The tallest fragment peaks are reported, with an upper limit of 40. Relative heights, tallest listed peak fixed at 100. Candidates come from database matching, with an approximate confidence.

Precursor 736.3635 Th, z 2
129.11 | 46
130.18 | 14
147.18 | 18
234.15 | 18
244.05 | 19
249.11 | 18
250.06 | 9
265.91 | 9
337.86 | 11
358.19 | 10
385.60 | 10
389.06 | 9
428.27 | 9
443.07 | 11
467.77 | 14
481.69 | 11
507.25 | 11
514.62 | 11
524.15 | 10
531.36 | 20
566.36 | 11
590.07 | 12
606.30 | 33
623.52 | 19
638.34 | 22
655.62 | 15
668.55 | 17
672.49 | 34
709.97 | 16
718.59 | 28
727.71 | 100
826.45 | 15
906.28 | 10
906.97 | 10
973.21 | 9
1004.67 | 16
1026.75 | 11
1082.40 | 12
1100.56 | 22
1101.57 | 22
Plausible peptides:
* QDQPHTSFPSLSK [99%]
Modifications: none
Calculated mass: 1470.7103 Da
Precursor mass error: +1.5 ppm
Intensity explained: 43%
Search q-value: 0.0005
Organism: Xenopus laevis
Order not shown by the fragments: P4-H5, T6-F8, P9-L11
Matched peaks: 129.11 [y1-H2O]; 147.18 [y1]; 234.15 [y2]; 244.05 [b2]; 531.36 [y5]; 606.30 [b5]; 672.49 [y12(2+)]; 727.71 [p-H2O(2+)]; 1100.56 [y10]

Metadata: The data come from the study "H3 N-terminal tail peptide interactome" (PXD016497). Taxonomy: Xenopus laevis. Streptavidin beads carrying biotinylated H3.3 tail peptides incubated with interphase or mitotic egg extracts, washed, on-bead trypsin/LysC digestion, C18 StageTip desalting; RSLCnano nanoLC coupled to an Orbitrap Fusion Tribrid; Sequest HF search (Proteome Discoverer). Sample details: material: egg extract; extract: biotinylated H3.3 N-terminal tail peptide pull-down, streptavidin beads. Proteins were proteolysed with trypsin. Acquired with HCD fragmentation. Fragments were measured at unit resolution, so match them within 0.5 m/z.